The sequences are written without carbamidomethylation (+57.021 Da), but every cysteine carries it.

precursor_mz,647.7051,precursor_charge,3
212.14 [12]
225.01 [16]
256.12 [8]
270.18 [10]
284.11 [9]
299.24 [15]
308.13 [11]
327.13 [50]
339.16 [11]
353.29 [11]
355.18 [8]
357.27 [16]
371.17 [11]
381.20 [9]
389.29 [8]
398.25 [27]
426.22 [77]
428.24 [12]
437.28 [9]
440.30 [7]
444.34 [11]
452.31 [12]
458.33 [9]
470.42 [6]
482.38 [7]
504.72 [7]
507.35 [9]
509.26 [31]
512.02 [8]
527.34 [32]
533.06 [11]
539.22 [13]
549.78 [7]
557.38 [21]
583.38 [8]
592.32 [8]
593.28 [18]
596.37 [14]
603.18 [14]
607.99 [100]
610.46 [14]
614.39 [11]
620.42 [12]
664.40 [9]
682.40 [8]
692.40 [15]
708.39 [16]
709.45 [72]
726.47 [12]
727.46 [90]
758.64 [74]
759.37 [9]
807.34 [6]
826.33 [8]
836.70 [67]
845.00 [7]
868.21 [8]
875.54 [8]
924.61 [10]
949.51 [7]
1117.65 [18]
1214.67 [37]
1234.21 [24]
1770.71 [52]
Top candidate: AVVGVTSLPPHLEAFLYK, probability 0.99
Modified residues: none; Molecular formula: C93H145N21O24; Monoisotopic mass: 1940.0771 Da; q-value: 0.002; Neutral mass: 1940.093 Da; Residues whose order the peaks leave open: A1-V3, P10-F15, L16-K18
Identified fragments:
ion	m/z
y3^2	212.14
b3	270.18
a4	299.24
b4	327.13
a5	398.25
b5	426.22
b10-H2O^2	452.31
b6-H2O	509.26
b6	527.34
y14^3	539.22
b7-H2O	596.37
y10^2	607.99
b7	614.39
y11^2	664.40
b8-H2O	709.45
b8	727.46
y13^2	758.64
y15^2	836.70
y9	1117.65
y10	1214.67

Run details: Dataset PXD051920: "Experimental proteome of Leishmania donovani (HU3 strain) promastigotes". The material is from Leishmania donovani. Conditions of this sample: strain: HU3; material: promastigote cells; time: mid-logarithmic growth phase; medium: RPMI with 10% fetal bovine serum and hemin. Digestion of the proteins employed trypsin. Mass spectrometer: LTQ Orbitrap Velos. The fragment scans are low resolution (about ±0.5 m/z).